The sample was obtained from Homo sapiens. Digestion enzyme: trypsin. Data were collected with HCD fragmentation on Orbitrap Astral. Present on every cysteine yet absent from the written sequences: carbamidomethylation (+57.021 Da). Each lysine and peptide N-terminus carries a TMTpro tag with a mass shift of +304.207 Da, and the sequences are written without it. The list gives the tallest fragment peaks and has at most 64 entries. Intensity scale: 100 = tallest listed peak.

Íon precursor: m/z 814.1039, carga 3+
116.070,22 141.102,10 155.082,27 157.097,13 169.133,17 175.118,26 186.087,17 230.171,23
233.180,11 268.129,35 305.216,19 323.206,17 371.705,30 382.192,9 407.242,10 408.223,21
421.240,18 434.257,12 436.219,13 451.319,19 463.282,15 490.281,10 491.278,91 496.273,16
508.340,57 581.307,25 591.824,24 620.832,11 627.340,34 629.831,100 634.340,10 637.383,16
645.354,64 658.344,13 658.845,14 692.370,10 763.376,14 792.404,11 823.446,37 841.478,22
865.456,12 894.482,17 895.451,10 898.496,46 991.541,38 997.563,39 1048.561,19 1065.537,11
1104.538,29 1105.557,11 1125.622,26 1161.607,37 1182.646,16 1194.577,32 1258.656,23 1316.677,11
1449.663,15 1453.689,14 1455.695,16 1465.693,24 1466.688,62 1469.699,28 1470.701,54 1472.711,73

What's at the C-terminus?
Residue: lysine (K).

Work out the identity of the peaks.
y(1) at 451.319; y(2) at 508.340; y(3) at 637.383; y(5) at 823.446; y(6) at 894.482; y(7) at 991.541; y(7)^2 at 496.273; y(8) at 1048.561; y(9) at 1161.607; y(9)^2 at 581.307; y(10) at 1258.656; y(10)^2 at 629.831; y(11)^2 at 658.344; b(2) at 491.278; b(4) at 645.354; b(6) at 841.478; b(7) at 898.496; b(8) at 997.563; b(9) at 1125.622; b(10) at 1182.646; y(10)-H2O^2 at 620.832; b(4)-H2O at 627.340; a(2) at 463.282; int(PG) at 155.082; int(VG) at 157.097; int(QG) at 186.087; int(GPP(ox)) at 268.129; int(PGPVG) at 408.223; int(PP(ox)GPA) at 436.219; intact tag at 305.216; y(11)^2 M+1 at 658.845

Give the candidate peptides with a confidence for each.
GEPGPVGVQGPP(ox)GPAGEEGK - highly likely, 90%

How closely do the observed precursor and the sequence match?
Error +0.3 ppm vs. calculated m/z 814.1036.

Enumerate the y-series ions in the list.
y1, y2, y3, y5, y6, y7, y8, y9, y10 and y11.